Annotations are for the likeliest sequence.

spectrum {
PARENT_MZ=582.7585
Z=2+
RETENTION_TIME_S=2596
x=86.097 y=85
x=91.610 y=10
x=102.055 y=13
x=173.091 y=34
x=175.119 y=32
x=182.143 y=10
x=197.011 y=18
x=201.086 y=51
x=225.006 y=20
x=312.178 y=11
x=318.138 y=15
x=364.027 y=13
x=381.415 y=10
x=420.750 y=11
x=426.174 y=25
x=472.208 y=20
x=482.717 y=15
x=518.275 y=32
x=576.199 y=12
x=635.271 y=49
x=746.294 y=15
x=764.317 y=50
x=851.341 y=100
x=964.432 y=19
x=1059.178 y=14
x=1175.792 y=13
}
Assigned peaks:
y(6): 851.341
imm L/I: 86.097
b(2): 201.086
y(5): 764.317
y(4): 635.271
a(2): 173.091
y(1): 175.119
y(6)++: 426.174
y(3): 472.208
y(7): 964.432
y(5)-H2O: 746.294
y(4)++: 318.138
y(7)++: 482.717
a(1): 102.055
y(2): 312.178
Rank 1: EALSEYC[+57.0215]HR, 99%
PTMs: carbamidomethylation on C7
Calculated monoisotopic mass: 1163.5030 Da
Mass error: -0.4 ppm
Matched intensity: 77%
Backbone bonds with an ion: 7 of 8
Measured neutral mass: 1163.502 Da
Stretches of unproven order: E1-A2

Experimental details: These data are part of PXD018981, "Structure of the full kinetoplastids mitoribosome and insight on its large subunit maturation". Species in the dataset: Leishmania tarentolae and Trypanosoma cruzi cruzi. Protease used: trypsin. Recorded on Q Exactive.